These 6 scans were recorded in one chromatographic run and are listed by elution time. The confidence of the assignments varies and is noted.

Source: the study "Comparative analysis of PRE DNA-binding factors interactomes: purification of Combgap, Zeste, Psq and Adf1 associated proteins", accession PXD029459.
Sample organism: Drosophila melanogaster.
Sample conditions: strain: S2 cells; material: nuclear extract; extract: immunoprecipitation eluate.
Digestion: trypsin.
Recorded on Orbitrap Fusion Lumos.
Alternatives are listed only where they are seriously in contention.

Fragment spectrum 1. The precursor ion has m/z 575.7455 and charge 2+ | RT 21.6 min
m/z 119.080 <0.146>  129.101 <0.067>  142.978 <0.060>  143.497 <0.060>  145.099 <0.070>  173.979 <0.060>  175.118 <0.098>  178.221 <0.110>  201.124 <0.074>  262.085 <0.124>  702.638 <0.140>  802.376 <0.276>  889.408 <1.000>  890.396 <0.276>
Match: TC(+57.02)SSYVYDR (fairly high, 90%)
Mods: carbamidomethylation on C2
Theoretical neutral mass: 1149.4761 Da
Share of listed intensity explained: 59%
Matched peaks: 175.118: y1, 802.376: y6, 889.408: y7, 262.085: b2

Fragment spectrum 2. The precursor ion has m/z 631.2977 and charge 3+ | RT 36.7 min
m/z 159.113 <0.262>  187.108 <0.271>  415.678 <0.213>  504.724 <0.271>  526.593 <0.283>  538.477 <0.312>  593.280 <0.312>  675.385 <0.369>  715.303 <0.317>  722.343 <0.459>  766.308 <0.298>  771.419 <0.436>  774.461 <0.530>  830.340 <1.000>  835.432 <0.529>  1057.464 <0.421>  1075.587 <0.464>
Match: M(+15.99)HSTLEDVQLEGM(+15.99)EIK (fairly high, 90%)
Mods: oxidation on M1 and oxidation on M13
Theoretical neutral mass: 1890.8703 Da
Share of listed intensity explained: 44%
Matched peaks: 722.343: y6, 835.432: y7, 715.303: b6, 830.340: b7, 415.678: b7^2, 1057.464: b9

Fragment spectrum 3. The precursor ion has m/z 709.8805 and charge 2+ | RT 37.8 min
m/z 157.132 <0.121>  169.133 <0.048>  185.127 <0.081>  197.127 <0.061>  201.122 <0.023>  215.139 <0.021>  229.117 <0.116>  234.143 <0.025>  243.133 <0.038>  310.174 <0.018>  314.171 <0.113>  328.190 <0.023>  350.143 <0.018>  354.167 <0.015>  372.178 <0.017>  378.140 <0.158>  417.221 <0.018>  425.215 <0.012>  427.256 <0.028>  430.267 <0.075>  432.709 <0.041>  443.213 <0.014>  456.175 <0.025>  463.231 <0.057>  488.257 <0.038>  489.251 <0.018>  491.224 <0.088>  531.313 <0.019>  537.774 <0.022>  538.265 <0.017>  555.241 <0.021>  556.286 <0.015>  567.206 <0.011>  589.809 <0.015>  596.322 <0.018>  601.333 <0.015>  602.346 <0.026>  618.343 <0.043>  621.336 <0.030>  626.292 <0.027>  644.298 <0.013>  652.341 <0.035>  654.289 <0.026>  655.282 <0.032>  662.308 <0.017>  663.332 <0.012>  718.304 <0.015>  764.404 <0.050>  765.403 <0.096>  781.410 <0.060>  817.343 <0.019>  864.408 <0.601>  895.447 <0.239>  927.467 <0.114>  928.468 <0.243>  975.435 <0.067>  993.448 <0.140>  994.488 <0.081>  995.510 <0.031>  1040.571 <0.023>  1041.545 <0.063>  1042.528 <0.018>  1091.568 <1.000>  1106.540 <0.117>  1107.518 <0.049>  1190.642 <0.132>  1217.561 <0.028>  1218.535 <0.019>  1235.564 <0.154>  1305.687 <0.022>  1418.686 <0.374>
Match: IDVPVNYSTPVSK (high, 99%)
Mods: none
Theoretical neutral mass: 1417.7453 Da
Share of listed intensity explained: 34%
Matched peaks: 234.143: y2, 430.267: y4, 531.313: y5, 618.343: y6, 781.410: y7, 895.447: y8, 1091.568: y10, 1190.642: y11, 1305.687: y12, 229.117: b2, 328.190: b3, 489.251: y9-NH3^2, 537.774: y10-NH3^2, 310.174: b3-H2O, 201.122: a2
Probably co-isolated: AIELEPDNEVYK/2 at m/z 710.35, with 185.127: b2, 314.171: b3, 427.256: b4, 864.408: y7, 993.448: y8, 1106.540: y9

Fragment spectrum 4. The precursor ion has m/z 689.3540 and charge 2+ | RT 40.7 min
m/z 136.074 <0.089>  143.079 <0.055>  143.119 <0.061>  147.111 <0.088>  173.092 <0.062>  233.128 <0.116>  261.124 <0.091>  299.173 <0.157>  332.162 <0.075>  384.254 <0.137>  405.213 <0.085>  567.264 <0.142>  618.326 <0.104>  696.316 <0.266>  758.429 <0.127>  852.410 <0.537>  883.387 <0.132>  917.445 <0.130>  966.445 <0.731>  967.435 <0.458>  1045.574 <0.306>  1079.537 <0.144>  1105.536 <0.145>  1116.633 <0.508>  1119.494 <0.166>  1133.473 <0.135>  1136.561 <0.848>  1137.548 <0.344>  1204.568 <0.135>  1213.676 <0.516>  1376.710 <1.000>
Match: AAVGLNGVEFEGSK (high, 99%)
Mods: none
Theoretical neutral mass: 1376.6936 Da
Share of listed intensity explained: 37%
Matched peaks: 147.111: y1, 696.316: y6, 852.410: y8, 966.445: y9, 1079.537: y10, 1136.561: y11, 618.326: y12^2, 143.079: b2, 299.173: b4

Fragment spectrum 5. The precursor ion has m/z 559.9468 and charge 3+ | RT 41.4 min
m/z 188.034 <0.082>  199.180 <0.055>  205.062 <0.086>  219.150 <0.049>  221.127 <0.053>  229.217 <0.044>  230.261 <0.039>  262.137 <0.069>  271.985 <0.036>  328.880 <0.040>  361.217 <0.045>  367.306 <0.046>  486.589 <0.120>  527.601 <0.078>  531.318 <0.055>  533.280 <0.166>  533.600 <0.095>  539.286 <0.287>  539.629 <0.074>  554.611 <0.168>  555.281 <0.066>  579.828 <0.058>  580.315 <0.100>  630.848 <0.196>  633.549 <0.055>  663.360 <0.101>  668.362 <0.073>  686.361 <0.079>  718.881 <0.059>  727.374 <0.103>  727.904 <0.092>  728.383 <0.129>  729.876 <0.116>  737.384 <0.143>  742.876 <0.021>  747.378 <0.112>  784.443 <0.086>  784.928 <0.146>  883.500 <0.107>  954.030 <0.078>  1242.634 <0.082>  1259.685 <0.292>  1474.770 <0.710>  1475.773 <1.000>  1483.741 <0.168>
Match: GM(+15.99)SQTFQTLHGLVDK (fairly high, 90%)
Mods: oxidation on M2
Theoretical neutral mass: 1676.8192 Da
Share of listed intensity explained: 9%
Matched peaks: 262.137: y2, 531.318: y5, 668.362: y6, 737.384: y13^2, 205.062: b2, 728.383: y13-H2O^2

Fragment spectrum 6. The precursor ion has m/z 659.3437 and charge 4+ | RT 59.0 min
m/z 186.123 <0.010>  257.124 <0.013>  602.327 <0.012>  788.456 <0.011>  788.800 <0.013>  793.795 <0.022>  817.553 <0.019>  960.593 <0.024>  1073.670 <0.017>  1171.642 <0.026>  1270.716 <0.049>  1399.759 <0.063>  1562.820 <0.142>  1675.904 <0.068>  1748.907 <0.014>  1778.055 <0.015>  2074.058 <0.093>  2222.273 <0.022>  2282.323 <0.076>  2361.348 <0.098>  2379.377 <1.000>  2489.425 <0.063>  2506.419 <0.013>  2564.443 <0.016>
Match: NVSFLPDLTAEQTEHVHSVLLER (low, 60%)
Matched peaks: 1748.907: y15, 2074.058: y18, 186.123: a2